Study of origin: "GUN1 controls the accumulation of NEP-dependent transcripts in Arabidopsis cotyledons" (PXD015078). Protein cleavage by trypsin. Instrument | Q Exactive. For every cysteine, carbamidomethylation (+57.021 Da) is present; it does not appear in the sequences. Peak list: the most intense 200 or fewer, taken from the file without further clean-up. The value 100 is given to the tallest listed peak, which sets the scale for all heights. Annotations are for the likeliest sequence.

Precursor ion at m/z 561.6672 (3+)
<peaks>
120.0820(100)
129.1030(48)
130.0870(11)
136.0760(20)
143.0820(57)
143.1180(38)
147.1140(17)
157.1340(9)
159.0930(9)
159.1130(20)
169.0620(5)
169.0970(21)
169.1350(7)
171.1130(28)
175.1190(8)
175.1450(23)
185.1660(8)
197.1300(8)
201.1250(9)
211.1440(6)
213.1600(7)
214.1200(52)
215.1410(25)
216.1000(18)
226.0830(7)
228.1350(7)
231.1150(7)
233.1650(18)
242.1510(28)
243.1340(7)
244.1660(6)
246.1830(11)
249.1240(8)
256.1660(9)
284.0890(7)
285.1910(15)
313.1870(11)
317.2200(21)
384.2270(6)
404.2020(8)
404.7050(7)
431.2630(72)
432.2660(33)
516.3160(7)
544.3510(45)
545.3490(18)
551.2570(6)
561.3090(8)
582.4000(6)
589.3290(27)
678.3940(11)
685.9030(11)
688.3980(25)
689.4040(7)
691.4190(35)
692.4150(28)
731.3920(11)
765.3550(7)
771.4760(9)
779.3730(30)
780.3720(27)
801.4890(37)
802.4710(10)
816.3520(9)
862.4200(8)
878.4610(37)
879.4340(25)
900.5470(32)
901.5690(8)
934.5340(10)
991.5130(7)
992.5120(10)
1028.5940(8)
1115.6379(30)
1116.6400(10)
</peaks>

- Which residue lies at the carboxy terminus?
  Lysine, written K.

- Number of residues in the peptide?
  It contains 17 residues.

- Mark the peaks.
  y1 +K: 147.1140
y5: 589.3290
y6 +V: 688.3980
y7 +L: 801.4890
y8 +V: 900.5470
y9 +Q: 1028.5940
y10 +S: 1115.6379
y13²⁺ +AAL: 685.9030
b2 +AA: 143.0820
b3 +A: 214.1200
b4 +V: 313.1870
b5 +A: 384.2270
y1-H2O: 129.1030
y1-NH3: 130.0870
a4: 285.1910
AAV internal: 242.1510
AAL internal: 256.1660
y6 13C: 689.4040
y10 13C: 1116.6400

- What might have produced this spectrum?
  AAAVAALSQVLVAENKK
Confidence in the match: near certain, 99%

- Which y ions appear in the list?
  y1, y5, y6, y7, y8, y9, y10 and y13.